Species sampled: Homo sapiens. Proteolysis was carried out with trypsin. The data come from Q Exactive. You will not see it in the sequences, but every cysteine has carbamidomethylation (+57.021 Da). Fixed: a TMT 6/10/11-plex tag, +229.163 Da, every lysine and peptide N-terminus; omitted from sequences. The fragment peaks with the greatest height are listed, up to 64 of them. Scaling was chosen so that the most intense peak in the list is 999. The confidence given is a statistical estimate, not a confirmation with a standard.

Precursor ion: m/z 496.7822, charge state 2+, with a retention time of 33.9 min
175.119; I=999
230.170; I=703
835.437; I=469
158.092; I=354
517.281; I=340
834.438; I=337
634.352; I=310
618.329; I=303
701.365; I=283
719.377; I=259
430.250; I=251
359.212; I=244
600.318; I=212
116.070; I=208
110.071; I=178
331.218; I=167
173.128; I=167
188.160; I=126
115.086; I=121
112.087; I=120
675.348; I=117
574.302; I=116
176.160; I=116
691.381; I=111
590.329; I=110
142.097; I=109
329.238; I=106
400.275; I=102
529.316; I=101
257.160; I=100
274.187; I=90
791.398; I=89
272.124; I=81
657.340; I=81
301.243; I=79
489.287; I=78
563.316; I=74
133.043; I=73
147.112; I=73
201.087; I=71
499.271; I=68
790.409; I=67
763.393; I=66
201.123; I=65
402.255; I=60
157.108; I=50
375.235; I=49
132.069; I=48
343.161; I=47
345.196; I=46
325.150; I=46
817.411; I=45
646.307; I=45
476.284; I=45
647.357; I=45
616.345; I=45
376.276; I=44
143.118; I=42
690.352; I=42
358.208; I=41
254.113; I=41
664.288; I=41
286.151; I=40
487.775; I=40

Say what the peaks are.
175.119 -> y1 +R; 274.187 -> y2 +V; 375.235 -> y3 +T; 476.284 -> y4 +T; 563.316 -> y5 +S; 634.352 -> y6 +A; 359.212 -> b1 +E; 430.250 -> b2 +A; 517.281 -> b3 +S; 618.329 -> b4 +T; 719.377 -> b5 +T; 157.108 -> y1-H2O; 158.092 -> y1-NH3; 257.160 -> y2-NH3; 358.208 -> y3-NH3; 616.345 -> y6-H2O; 499.271 -> b3-H2O; 600.318 -> b4-H2O; 701.365 -> b5-H2O; 331.218 -> a1; 402.255 -> a2; 489.287 -> a3; 691.381 -> a5; 487.775 -> precursor-H2O(2+); 173.128 -> int TV-CO; 201.123 -> int TV; 112.087 -> immonium R-NH3; 230.170 -> intact tag

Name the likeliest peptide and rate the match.
EASTTVR (0.99)

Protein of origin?
BOS complex subunit NOMO1 (NOMO1, Q15155), residues 194 to 200; the same sequence is also encoded elsewhere (other genes: 2).

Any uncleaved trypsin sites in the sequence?
Zero missed sites.